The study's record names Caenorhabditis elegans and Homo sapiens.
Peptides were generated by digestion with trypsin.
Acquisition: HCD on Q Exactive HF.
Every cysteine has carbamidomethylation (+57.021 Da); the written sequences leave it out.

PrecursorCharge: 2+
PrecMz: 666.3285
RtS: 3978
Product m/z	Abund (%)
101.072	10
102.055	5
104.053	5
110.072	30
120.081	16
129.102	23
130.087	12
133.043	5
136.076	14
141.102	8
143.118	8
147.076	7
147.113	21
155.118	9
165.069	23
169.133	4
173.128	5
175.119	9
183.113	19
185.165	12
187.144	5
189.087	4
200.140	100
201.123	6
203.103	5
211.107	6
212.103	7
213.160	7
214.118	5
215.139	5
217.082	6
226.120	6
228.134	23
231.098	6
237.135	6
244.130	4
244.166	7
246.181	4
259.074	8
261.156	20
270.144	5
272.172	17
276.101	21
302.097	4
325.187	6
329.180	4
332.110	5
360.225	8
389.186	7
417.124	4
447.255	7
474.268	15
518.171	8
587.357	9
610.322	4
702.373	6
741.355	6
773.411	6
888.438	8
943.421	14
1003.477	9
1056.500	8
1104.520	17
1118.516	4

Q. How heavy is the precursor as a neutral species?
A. With 1.00728 as the proton mass, (m/z − 1.00728) × 2 = 1330.642 Da.

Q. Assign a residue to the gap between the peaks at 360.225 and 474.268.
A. Gap: 114.043 | Match: asparagine (N) | Residue mass: 114.043

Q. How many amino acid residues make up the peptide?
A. Residue count: 12.

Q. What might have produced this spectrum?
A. NLTDDADINVNK [99%]

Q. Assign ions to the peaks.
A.
| m/z | ion |
|---|---|
| 129.102 | y1-H2O |
| 130.087 | y1-NH3 |
| 147.113 | y1 |
| 200.140 | a2 |
| 211.107 | b2-NH3 |
| 228.134 | b2 |
| 244.130 | y2-NH3 |
| 261.156 | y2 |
| 302.097 | int. DDA |
| 329.180 | b3 |
| 332.110 | int. TDD |
| 360.225 | y3 |
| 417.124 | int. DDAD |
| 474.268 | y4 |
| 587.357 | y5 |
| 702.373 | y6 |
| 773.411 | y7 |
| 888.438 | y8 |
| 1003.477 | y9 |
| 1104.520 | y10 |